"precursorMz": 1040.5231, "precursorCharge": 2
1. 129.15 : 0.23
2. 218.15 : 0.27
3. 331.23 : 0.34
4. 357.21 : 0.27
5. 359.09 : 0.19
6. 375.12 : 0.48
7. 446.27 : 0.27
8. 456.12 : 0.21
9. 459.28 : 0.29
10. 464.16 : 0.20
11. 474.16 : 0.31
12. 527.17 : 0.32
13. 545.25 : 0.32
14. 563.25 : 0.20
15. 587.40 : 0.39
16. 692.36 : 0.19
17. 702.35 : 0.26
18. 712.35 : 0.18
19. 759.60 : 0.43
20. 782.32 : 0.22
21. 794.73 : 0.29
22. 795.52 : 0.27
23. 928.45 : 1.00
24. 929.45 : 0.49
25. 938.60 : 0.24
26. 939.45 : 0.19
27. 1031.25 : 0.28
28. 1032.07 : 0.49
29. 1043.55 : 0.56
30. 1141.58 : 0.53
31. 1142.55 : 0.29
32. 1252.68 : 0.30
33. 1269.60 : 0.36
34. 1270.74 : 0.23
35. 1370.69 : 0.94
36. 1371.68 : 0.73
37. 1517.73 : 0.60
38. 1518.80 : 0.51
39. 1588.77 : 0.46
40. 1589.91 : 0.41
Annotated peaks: 218.15 y2, 331.23 y3, 459.28 y5, 587.40 y6, 702.35 y7, 928.45 y9, 1141.58 y11, 1269.60 y12, 1370.69 y13, 1517.73 y14, 759.60 y14^2, 1588.77 y15, 794.73 y15^2, 938.60 y18^2, 563.25 b6, 129.15 y1-18, 375.12 b4-18, 474.16 b5-18, 545.25 b6-18, 692.36 b7-18, 464.16 a5, 1031.25 parent-18^2, 929.45 y9 iso1, 1142.55 y11 iso1, 1270.74 y12 iso1, 1371.68 y13 iso1, 1518.80 y14 iso1, 1589.91 y15 iso1
What it could be:
#1 TCTSVAFTQVNPEDKGALAK | 99%
Mods: none
Theoretical neutral mass: 2079.0307 Da
Share of listed intensity explained: 76%
Bonds covered: 12 of 19
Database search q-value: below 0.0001
From protein: 60S ribosomal protein L7a (rpl7a.L, A2VDA5)
Protein positions: 198-217
Protein's organism: Xenopus laevis
Order taken from the database: T1-C2, T3-V5, V10-N11, P12-E13, G16-A17, A19-K20

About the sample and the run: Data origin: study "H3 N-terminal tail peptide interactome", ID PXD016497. Sample origin: Xenopus laevis. Sample details: material: egg extract; extract: biotinylated H3.3 N-terminal tail peptide pull-down, streptavidin beads. Digestion of the proteins employed trypsin. The mass spectrometer used was Orbitrap Fusion, with HCD as the fragmentation method. Expect fragment mass errors of up to 0.5 m/z.